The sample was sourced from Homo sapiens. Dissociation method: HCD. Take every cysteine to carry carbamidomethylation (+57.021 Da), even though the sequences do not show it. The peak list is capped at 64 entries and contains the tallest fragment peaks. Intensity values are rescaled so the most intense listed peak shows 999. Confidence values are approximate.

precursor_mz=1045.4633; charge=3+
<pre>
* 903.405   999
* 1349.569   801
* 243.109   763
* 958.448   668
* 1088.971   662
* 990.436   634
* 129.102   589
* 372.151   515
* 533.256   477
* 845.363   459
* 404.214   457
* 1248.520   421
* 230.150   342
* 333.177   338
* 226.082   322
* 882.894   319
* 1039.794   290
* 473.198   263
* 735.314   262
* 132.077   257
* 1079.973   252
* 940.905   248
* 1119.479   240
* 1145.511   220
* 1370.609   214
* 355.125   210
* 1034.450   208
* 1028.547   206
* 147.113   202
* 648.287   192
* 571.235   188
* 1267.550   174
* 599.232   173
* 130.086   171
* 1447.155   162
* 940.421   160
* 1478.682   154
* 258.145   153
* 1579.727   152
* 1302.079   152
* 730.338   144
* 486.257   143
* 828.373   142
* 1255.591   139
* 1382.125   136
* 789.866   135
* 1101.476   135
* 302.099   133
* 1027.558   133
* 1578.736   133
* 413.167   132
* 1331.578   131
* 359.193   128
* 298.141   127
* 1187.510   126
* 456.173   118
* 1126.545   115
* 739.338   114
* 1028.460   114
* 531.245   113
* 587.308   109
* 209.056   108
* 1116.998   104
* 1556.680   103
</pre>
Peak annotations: 147.113 = y1 | 333.177 = y3 | 404.214 = y4 | 533.256 = y5 | 648.287 = y6 | 735.314 = y7 | 903.405 = y9 | 990.436 = y10 | 1119.479 = y11 | 1248.520 = y12 | 1349.569 = y13 | 739.338 = y14^2 | 789.866 = y15^2 | 882.894 = y17^2 | 1088.971 = y21^2 | 1145.511 = y22^2 | 1267.550 = y24^2 | 1382.125 = y26^2 | 243.109 = b2 | 372.151 = b3 | 473.198 = b4 | 730.338 = b6 | 845.363 = b7 | 958.448 = b8 | 1126.545 = b10 | 1255.591 = b11 | 1370.609 = b12 | 1556.680 = b14 | 129.102 = y1-18 | 130.086 = y1-17 | 258.145 = y2-18 | 1101.476 = y11-18 | 1079.973 = y21-18^2 | 226.082 = b2-17 | 355.125 = b3-17 | 456.173 = b4-17 | 1039.794 = p-17^3 | 230.150 = internal TK | 298.141 = internal PAE | 302.099 = internal EN[Deamidated]G | 359.193 = internal ETK | 413.167 = internal PAEN[Deamidated] | 486.257 = internal KEDL | 571.235 = internal PASDEA | 599.232 = internal PAEN[Deamidated]GE
First choice: NQETKEDLPAEN[Deamidated]GETKTEESPASDEAGEK (prob. 99%)
Modifications: deamidation on N12
Monoisotopic mass: 3133.3695 Da
Precursor mass error: -0.5 ppm
Bonds covered: 23 of 28
Order not fixed by the main ion series: N1-Q2, P9-A10, G13-E14, P21-A22, G27-E28